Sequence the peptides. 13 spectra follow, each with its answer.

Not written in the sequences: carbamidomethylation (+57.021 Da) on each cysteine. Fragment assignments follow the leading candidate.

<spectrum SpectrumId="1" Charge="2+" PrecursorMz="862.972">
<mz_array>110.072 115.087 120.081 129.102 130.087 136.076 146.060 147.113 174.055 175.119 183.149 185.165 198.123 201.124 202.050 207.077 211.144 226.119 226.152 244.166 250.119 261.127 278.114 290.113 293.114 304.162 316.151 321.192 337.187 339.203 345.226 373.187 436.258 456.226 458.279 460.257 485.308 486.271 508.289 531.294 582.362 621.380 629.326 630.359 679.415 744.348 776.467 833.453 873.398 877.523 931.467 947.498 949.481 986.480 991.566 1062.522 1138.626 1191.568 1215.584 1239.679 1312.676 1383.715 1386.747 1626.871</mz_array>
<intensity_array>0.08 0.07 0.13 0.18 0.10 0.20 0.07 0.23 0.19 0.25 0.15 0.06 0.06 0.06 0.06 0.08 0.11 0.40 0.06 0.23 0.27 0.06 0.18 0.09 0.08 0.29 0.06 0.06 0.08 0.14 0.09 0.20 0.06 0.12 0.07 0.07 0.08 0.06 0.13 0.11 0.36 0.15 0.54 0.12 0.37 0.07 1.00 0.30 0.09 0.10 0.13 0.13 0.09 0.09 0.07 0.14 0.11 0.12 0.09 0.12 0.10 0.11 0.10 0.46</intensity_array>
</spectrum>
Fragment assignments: imm. F (120.081), y1-H2O (129.102), y1-NH3 (130.087), y1 (147.113), a2 (183.149), b2 (211.144), b3-H2O (321.192), int(PPAA) (337.187), b3 (339.203), int(PQF) (373.187), int(PPAAV) (436.258), a4 (458.279), int(PPPPA) (460.257), y5 (485.308), b4 (486.271), int(PPPPAA) (531.294), y6 (582.362), y7 (679.415), y8 (776.467), y9 (877.523), b8-H2O (931.467), b8 (949.481), y10 (991.566), y11 (1138.626), y12 (1239.679), y13 (1386.747)
Peptide call: LPQFTFNTPPPPAAVK (99%)
Modified residues: none | Molecular formula: C83H125N19O21 | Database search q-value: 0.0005 | Protein match: Nuclear pore complex protein Nup153 (LOC118267598, A0A9R0EIW8) | Order not shown by the fragments: L1-P2, P12-V15

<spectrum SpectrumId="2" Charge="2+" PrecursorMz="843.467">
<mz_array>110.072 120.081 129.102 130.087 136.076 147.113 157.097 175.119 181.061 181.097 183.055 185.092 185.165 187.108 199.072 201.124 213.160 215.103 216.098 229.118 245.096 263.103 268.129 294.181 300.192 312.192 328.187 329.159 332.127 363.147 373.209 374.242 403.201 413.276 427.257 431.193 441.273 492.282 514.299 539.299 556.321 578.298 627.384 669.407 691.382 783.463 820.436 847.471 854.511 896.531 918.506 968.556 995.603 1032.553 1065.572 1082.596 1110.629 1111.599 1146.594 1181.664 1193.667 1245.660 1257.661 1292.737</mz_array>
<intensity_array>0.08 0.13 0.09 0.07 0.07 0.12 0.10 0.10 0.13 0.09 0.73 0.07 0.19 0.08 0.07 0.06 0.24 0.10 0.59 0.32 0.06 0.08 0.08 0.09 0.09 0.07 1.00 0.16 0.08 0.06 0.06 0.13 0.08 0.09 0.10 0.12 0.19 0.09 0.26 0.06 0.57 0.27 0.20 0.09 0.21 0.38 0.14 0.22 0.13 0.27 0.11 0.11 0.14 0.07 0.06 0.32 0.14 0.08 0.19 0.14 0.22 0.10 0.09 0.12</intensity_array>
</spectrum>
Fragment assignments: y1-H2O (129.102), y1-NH3 (130.087), y1 (147.113), a2 (201.124), b2 (229.118), a3 (300.192), b3 (328.187), y4 (374.242), a4 (413.276), int(DVLV) (427.257), b4 (441.273), y6-CH4SO (514.299), y6 (578.298), y7-CH4SO (627.384), y7 (691.382), y9 (847.471), y10-CH4SO (854.511), y10 (918.506), y11-CH4SO (968.556), y11 (1032.553), y12-CH4SO (1082.596), y12 (1146.594), y13-CH4SO (1181.664), y13 (1245.660)
Peptide call: LDVLVNNAGVIGM(ox)GGIK (99%)
Modified residues: oxidation on M13 | Molecular formula: C73H128N20O23S | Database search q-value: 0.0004 | Order not shown by the fragments: L1-D2, G9-V10, G12-M13, G14-I16

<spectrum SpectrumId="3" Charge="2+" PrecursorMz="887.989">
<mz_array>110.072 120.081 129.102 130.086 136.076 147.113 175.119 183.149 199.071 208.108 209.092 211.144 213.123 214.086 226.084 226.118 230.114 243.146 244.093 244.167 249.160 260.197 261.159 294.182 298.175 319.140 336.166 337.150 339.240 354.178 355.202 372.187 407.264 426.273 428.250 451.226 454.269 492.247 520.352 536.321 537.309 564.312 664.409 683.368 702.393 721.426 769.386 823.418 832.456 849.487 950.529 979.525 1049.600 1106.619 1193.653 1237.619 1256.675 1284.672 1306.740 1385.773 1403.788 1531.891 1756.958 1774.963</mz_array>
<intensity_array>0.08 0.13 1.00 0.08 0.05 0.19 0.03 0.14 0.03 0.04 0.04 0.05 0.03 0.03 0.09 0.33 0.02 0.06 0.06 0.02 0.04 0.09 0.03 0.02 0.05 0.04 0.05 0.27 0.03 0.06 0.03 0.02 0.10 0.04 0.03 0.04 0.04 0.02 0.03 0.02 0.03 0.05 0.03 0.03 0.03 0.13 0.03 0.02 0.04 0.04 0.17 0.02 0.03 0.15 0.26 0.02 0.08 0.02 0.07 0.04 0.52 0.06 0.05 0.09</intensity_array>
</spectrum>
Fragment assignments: imm. F (120.081), y1-H2O (129.102), y1-NH3 (130.086), y1 (147.113), int(PI-CO) (183.149), int(PI) (211.144), b2-H2O (226.084), int(TQ) (230.114), int(NK) (243.146), b2 (244.093), y2 (260.197), int(LF) (261.159), int(PIS) (298.175), int(KPI) (339.240), b3-H2O (354.178), b3 (372.187), y3 (407.264), int(KPIS) (426.273), b4-H2O (451.226), int(PISGV) (454.269), y4 (520.352), b5-H2O (564.312), y6 (664.409), y14++ (702.393), y7 (721.426), y8-NH3 (832.456), y8 (849.487), y9 (950.529), y10 (1049.600), y11 (1106.619), y12 (1193.653), b13-H2O (1237.619), y13 (1306.740), y14-H2O (1385.773), y14 (1403.788), y15 (1531.891), p (1774.963)
Peptide call: ENKPISGVTQGGSLFLK (99%)
Modified residues: none | Molecular formula: C79H131N21O25 | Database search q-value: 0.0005 | Protein match: Myotubularin-related protein 9 (LOC118262205, A0A2H1W818) | Order not shown by the fragments: E1-N2, G12-S13

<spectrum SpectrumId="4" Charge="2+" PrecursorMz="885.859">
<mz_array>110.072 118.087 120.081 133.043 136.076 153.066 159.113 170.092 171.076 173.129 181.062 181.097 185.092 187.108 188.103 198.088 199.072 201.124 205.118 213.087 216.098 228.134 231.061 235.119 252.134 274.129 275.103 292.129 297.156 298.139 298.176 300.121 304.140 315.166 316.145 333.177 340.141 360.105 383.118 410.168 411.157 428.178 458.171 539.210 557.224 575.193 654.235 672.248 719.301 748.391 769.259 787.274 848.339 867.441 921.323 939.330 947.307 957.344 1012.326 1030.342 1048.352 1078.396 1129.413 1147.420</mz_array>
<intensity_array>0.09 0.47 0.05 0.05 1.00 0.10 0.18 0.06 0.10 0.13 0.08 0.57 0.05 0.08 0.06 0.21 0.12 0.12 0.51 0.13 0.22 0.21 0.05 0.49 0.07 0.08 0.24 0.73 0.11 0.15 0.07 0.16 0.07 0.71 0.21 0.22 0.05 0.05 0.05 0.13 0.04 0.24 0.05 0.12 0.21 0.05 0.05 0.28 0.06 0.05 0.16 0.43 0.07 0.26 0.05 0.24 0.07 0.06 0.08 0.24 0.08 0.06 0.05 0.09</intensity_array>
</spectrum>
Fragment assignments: y1 (118.087), imm. C(cam) (133.043), imm. Y (136.076), y2-H2O (187.108), y2 (205.118), b2-NH3 (275.103), b2 (292.129), int(PDS) (300.121), y3-H2O (315.166), y3 (333.177), int(EDD) (360.105), int(QPDS) (428.178), int(PDSQE) (557.224), int(PDSQED) (672.248), b6 (719.301), b7 (848.339), b9 (1078.396)
Peptide call: YQPDSQEDDCTVQSV (99%)
Modified residues: only the fixed ones | Molecular formula: C71H107N19O32S | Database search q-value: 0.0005 | Order not shown by the fragments: Y1-Q2, P3-Q6, C10-V12

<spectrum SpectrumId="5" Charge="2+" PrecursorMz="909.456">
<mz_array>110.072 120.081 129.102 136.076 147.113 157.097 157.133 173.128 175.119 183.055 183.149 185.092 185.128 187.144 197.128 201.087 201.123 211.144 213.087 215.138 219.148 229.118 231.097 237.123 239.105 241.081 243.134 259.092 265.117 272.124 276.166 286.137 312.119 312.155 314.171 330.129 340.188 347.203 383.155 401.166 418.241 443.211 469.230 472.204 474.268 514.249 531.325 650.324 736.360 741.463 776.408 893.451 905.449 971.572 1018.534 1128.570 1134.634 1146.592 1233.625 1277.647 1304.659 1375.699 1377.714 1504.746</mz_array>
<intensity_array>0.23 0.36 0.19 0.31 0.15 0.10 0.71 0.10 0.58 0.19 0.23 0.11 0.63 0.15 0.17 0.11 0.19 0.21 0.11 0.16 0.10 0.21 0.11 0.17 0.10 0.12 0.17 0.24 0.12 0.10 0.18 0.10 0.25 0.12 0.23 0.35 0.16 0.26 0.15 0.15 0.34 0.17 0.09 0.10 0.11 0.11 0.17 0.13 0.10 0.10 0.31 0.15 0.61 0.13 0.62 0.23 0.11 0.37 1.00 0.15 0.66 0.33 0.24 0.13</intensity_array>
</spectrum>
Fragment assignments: a2 (157.133), y1 (175.119), b2 (185.128), int(EA) (201.087), int(IE-CO) (215.138), int(EE-CO) (231.097), int(EE-H2O) (241.081), int(IE) (243.134), int(EE) (259.092), int(EAA) (272.124), y2 (276.166), int(EEA-H2O) (312.119), b3 (314.171), int(EEA) (330.129), y3 (347.203), int(EEAA) (401.166), y4 (418.241), b4 (443.211), b5 (514.249), y5 (531.325), y7 (776.408), y8 (905.449), y9 (1018.534), y10 (1146.592), y11 (1233.625), y12 (1304.659), y13 (1375.699), y14 (1504.746)
Peptide call: AIEEAASQIENMLAATR (99%)
Modified residues: none | Molecular formula: C75H128N22O28S | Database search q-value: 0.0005 | Order not shown by the fragments: A1-I2, N11-M12

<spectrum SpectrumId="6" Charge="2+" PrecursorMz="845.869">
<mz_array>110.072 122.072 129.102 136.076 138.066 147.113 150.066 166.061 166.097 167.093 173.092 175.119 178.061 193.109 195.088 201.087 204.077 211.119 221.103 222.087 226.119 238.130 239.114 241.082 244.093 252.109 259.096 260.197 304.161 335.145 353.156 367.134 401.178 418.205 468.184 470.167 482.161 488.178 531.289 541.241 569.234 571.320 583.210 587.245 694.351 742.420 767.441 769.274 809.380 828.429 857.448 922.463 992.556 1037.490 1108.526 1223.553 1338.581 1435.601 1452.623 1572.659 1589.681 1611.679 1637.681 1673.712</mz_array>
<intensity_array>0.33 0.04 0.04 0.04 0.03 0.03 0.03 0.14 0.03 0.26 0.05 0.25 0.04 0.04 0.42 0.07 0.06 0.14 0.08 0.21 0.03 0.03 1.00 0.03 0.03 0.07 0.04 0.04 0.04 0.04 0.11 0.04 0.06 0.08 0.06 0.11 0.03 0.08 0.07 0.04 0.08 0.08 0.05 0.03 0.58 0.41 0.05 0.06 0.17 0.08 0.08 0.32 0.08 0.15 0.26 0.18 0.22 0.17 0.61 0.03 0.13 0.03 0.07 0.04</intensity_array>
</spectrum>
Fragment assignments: imm. H (110.072), imm. Y (136.076), y1 (175.119), a2 (211.119), b2-H2O (221.103), b2 (239.114), int(NE) (244.093), int(HN) (252.109), y2 (304.161), b3-H2O (335.145), b3 (353.156), int(HND) (367.134), y3-NH3 (401.178), y3 (418.205), b4 (468.184), int(HNDD) (482.161), y4 (531.289), b5 (583.210), y5 (694.351), b7 (769.274), y6 (809.380), y7 (922.463), y8 (1037.490), y9 (1108.526), y10 (1223.553), y11 (1338.581), y12-NH3 (1435.601), y12 (1452.623), y13-NH3 (1572.659), y13 (1589.681)
Peptide call: THNDDADIDYINER (99%)
Modified residues: none | Molecular formula: C69H103N21O29 | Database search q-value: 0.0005 | Order not shown by the fragments: none

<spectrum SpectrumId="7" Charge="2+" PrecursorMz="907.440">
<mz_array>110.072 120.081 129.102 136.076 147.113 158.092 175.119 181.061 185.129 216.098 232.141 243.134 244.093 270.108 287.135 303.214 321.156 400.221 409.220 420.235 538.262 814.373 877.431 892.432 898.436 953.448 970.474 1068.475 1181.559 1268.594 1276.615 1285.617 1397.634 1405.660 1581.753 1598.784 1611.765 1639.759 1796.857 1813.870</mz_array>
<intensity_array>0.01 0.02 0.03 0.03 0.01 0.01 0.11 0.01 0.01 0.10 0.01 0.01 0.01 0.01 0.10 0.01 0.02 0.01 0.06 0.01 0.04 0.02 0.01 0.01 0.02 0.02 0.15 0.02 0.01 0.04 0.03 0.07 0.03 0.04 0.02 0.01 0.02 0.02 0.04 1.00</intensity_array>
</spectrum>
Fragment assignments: imm. F (120.081), imm. Y (136.076), y1-NH3 (158.092), y1 (175.119), int(AL) (185.129), b2 (216.098), int(LE) (243.134), b3-NH3 (270.108), b3 (287.135), y2-NH3 (321.156), b4 (400.221), y3 (409.220), y4 (538.262), y6 (814.373), p-H2O++ (898.436), y7-NH3 (953.448), y7 (970.474), y8-NH3 (1068.475), y9-NH3 (1181.559), y10-NH3 (1268.594), b11 (1276.615), y10 (1285.617), y11-NH3 (1397.634), b12 (1405.660), y13-NH3 (1581.753), y13 (1598.784), a14 (1611.765), b14 (1639.759), p (1813.870)
Peptide call: SQALESLDRFEEAYR (99%)
Modified residues: none | Molecular formula: C78H120N22O28 | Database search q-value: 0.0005 | Protein match: Protein unc-45 homolog B (LOC118274680, A0A2H1V0Z9) | Order not shown by the fragments: S1-Q2, S6-D8, F10-E11, A13-Y14

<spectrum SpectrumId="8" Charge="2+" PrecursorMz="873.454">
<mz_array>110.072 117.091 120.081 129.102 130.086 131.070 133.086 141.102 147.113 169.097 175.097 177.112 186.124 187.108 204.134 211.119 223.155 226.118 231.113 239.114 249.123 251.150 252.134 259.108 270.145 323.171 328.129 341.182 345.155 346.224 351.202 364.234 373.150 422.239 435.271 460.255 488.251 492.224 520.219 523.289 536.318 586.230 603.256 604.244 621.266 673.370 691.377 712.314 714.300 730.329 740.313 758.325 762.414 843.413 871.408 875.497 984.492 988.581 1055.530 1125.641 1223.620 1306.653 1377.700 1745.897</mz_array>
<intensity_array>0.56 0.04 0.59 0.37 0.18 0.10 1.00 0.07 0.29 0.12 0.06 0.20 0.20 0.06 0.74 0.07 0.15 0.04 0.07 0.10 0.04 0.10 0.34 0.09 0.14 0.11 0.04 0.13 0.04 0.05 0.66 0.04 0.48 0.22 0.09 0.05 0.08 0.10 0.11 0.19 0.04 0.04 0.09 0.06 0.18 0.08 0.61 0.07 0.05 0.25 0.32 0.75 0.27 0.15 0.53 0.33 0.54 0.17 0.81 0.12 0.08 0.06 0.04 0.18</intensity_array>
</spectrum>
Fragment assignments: imm. H (110.072), imm. F (120.081), y1-H2O (129.102), y1-NH3 (130.086), int(AP-CO) (141.102), y1 (147.113), int(AP) (169.097), y2-H2O (186.124), y2-NH3 (187.108), y2 (204.134), int(TH-CO) (211.119), int(HI-CO) (223.155), a2 (231.113), int(TH) (239.114), int(FT) (249.123), int(HI) (251.150), int(PAT-H2O) (252.134), b2 (259.108), int(PAT) (270.145), int(APAT) (341.182), a3 (345.155), y3 (351.202), int(HIL) (364.234), b3 (373.150), y4 (422.239), int(HILA) (435.271), int(PATAF) (488.251), a4 (492.224), b4 (520.219), y5 (523.289), b5-H2O (603.256), b5-NH3 (604.244), b5 (621.266), y7-H2O (673.370), y7 (691.377), a6 (730.329), b6-H2O (740.313), b6 (758.325), y8 (762.414), a7 (843.413), b7 (871.408), y9 (875.497), b8 (984.492), y10 (988.581), b9 (1055.530), y11 (1125.641), b11 (1223.620), b12-H2O (1306.653), b13-H2O (1377.700), p (1745.897)
Peptide call: (pyro)-QFNFTHILAPATAFGK (99%)
Modified residues: cyclisation to pyroglutamate on the N-terminus | Molecular formula: C84H120N20O21 | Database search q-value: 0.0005 | Order not shown by the fragments: Q1-F2, P10-A11

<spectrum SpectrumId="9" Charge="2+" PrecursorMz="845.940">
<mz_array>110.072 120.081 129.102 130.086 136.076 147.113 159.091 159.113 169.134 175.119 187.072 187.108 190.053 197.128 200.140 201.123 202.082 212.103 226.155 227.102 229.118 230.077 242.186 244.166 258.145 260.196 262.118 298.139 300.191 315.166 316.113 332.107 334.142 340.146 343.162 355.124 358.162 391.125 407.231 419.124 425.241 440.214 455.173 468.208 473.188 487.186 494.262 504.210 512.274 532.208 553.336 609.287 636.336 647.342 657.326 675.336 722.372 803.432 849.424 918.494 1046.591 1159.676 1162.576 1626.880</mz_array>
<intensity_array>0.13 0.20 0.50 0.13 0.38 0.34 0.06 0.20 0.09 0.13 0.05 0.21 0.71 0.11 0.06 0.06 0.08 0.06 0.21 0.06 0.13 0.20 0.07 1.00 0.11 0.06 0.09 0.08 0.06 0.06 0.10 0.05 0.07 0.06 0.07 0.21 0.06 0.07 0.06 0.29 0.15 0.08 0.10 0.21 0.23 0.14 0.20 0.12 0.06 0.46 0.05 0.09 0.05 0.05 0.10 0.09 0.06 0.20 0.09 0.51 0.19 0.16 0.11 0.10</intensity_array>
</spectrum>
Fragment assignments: y1-H2O (129.102), y1-NH3 (130.086), imm. Y (136.076), y1 (147.113), int(PV-CO) (169.134), b1 (190.053), int(PV) (197.128), int(ID-CO) (201.123), int(DN-CO) (202.082), y2-H2O (226.155), int(ID) (229.118), int(DN) (230.077), int(IK) (242.186), y2 (244.166), int(DNI) (343.162), b3-CH4SO (355.124), a3 (391.125), y3 (407.231), b3 (419.124), int(PVID) (425.241), b4-CH4SO (468.208), y4 (494.262), a4 (504.210), int(PVIDS) (512.274), b4 (532.208), y5 (609.287), int(PVIDSY) (675.336), y6 (722.372), y7-H2O (803.432), y8 (918.494), y9 (1046.591), y10 (1159.676)
Peptide call: (ac)-M(ox)DNIIKPVIDSYPK (99%)
Modified residues: acetylation on the N-terminus and oxidation on M1 | Molecular formula: C76H123N17O24S | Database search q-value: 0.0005 | Protein match: Protein zwilch (LOC118269863, A0A9R0ECP3) | Order not shown by the fragments: D2-N3, P7-V8

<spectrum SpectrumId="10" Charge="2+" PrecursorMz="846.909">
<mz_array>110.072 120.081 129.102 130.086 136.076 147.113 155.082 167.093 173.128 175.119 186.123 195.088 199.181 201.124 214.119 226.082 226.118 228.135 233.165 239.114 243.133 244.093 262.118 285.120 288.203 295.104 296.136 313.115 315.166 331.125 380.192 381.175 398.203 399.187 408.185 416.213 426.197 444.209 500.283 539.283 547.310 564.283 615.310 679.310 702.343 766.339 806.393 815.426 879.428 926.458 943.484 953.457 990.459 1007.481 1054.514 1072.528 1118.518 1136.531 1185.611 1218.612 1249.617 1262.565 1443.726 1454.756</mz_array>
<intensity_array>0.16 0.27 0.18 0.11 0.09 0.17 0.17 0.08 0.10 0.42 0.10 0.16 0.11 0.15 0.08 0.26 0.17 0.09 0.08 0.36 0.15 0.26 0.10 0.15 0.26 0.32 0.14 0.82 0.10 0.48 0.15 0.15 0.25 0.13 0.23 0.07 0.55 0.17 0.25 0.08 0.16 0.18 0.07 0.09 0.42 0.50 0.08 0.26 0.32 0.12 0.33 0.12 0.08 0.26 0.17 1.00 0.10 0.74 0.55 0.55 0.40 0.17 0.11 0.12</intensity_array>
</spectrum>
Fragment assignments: y1 (175.119), b2-H2O (226.082), b2 (244.093), y2 (288.203), b3-H2O (313.115), int(NSL) (315.166), b3 (331.125), a4 (416.213), b4-H2O (426.197), b4 (444.209), y4-CH4SO (500.283), b5-H2O (539.283), y4 (564.283), y5-CH4SO (615.310), y5 (679.310), y6-CH4SO (702.343), y6 (766.339), y7-CH4SO (815.426), y7 (879.428), y8-CH4SO (943.484), y8-NH3 (990.459), y8 (1007.481), y9-CH4SO (1072.528), y9-H2O (1118.518), y9 (1136.531), y10-CH4SO (1185.611), y10 (1249.617)
Peptide call: ENSLIEQISDM(ox)EIR (99%)
Modified residues: oxidation on M11 | Molecular formula: C69H117N19O28S | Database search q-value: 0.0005 | Order not shown by the fragments: E1-N2, M11-E12

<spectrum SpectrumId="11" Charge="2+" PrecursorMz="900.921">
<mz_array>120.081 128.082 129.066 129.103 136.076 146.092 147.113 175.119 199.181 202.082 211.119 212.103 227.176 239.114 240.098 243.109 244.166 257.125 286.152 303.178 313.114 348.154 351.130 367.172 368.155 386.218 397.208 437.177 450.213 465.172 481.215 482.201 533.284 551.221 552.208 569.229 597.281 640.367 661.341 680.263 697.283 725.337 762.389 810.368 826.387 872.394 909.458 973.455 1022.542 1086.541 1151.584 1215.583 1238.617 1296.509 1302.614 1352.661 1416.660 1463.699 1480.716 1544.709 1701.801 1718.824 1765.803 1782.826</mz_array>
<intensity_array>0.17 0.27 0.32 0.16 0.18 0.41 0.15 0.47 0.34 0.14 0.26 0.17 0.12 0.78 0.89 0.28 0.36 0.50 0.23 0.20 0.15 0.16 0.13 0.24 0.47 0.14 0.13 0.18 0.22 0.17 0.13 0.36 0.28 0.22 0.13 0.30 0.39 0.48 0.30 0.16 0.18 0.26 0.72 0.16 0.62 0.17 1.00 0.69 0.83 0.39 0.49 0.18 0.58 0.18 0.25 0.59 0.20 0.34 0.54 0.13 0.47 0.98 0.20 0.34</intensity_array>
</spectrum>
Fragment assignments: imm. F (120.081), y1 (175.119), b2-H2O (239.114), b2-NH3 (240.098), b2 (257.125), y2-NH3 (286.152), y2 (303.178), b3-H2O (367.172), b3-NH3 (368.155), y3 (450.213), b4-H2O (481.215), b4-NH3 (482.201), y4-CH4SO (533.284), b5-NH3 (569.229), y4 (597.281), y5-CH4SO (661.341), b6-H2O (697.283), y5 (725.337), y6-CH4SO (762.389), b7-H2O (810.368), y6 (826.387), y7-CH4SO (909.458), y7 (973.455), y8-CH4SO (1022.542), y8 (1086.541), y9-CH4SO (1151.584), y9 (1215.583), y10-CH4SO (1238.617), y10 (1302.614), y11-CH4SO (1352.661), y11 (1416.660), y12-CH4SO (1480.716), y12 (1544.709)
Peptide call: QQQNSELFTQFM(ox)QR (99%)
Modified residues: oxidation on M12 | Molecular formula: C76H117N23O26S | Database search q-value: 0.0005 | Protein match: Ubiquilin-4 (LOC118273975, A0A9R0DBE0) | Order not shown by the fragments: none

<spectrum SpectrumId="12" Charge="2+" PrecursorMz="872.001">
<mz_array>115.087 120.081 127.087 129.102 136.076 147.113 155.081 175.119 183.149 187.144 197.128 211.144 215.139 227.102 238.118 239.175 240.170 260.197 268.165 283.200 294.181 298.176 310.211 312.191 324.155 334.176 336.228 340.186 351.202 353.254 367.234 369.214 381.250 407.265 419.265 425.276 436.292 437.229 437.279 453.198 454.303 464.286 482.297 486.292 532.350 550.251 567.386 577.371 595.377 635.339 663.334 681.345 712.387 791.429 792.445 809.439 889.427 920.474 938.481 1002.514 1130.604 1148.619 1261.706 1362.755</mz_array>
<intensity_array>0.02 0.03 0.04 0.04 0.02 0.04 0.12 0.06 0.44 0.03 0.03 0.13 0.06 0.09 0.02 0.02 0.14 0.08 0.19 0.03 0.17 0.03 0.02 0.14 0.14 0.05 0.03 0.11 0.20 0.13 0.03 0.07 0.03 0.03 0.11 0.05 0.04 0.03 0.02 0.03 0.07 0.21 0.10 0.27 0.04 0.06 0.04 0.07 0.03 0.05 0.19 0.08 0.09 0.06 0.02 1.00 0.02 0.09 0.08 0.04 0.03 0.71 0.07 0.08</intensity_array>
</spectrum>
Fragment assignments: int(GP-CO) (127.087), y1-H2O (129.102), y1 (147.113), int(GP) (155.081), int(PI-CO) (183.149), int(IT-CO) (187.144), int(IT-H2O) (197.128), int(PI) (211.144), int(IT) (215.139), int(EP) (227.102), a3 (240.170), y2 (260.197), b3 (268.165), int(PIT-H2O) (294.181), int(PIT) (312.191), int(EPP) (324.155), int(PIE) (340.186), a4 (353.254), int(GPIT) (369.214), b4 (381.250), int(PITL) (425.276), int(EPPE) (453.198), a5 (454.303), b5-H2O (464.286), b5 (482.297), y4 (486.292), int(PPEPE) (550.251), a6 (567.386), b6-H2O (577.371), b6 (595.377), int(PIEPPE) (663.334), y6 (712.387), y7-H2O (791.429), y7 (809.439), y8-H2O (920.474), y8 (938.481), y10-H2O (1130.604), y10 (1148.619), y11 (1261.706), y12 (1362.755)
Peptide call: IGPITLPIEPPEPELK (99%)
Modified residues: none | Molecular formula: C82H135N17O24 | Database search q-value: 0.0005 | Protein match: STAGA complex 65 subunit gamma-like (LOC118265955, A0A9R0CZK4) | Order not shown by the fragments: I1-P3, P7-I8, P11-E12, P13-E14

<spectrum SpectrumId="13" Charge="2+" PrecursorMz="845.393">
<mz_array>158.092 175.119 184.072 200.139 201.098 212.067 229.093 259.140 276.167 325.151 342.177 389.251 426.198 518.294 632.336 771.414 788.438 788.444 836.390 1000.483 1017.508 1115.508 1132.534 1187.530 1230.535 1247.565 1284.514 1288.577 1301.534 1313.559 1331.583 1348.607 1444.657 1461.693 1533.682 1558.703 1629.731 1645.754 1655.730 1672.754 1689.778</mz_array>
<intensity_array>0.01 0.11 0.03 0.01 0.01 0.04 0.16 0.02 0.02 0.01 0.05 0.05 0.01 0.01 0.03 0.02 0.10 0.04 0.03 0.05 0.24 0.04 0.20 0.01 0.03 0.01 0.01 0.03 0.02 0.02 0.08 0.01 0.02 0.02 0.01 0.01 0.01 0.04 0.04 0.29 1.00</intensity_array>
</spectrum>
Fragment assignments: y1-NH3 (158.092), y1 (175.119), a2 (201.098), b2-NH3 (212.067), b2 (229.093), y2-NH3 (259.140), y2 (276.167), b3-NH3 (325.151), b3 (342.177), y3 (389.251), b4-NH3 (426.198), y4 (518.294), y5 (632.336), y6-NH3 (771.414), y6 (788.438), p-H2O++ (836.390), y8-NH3 (1000.483), y8 (1017.508), y9-NH3 (1115.508), y9 (1132.534), y10-NH3 (1230.535), y10 (1247.565), b11-NH3 (1284.514), b11 (1301.534), y11-NH3 (1331.583), y11 (1348.607), y12-NH3 (1444.657), y12 (1461.693), y13-NH3 (1558.703), p (1689.778)
Peptide call: NNITDDNDRNELTR (99%)
Modified residues: none | Molecular formula: C65H108N24O29 | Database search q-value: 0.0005 | Order not shown by the fragments: N7-D8

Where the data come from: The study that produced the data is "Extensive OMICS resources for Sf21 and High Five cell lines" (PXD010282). The study's record names Spodoptera frugiperda and Trichoplusia ni. Cell pellets lysed by sonication in RapiGest, reduced/alkylated, TCA precipitated, LysC/trypsin digested, HLB desalted, offline high-pH RP fractionation into 10 pooled fractions; nanoLC-MS/MS DDA HCD on Orbitrap Fusion Lumos. Enzymatic digestion was performed using trypsin. Note that fragments of known charge are reported as if singly charged.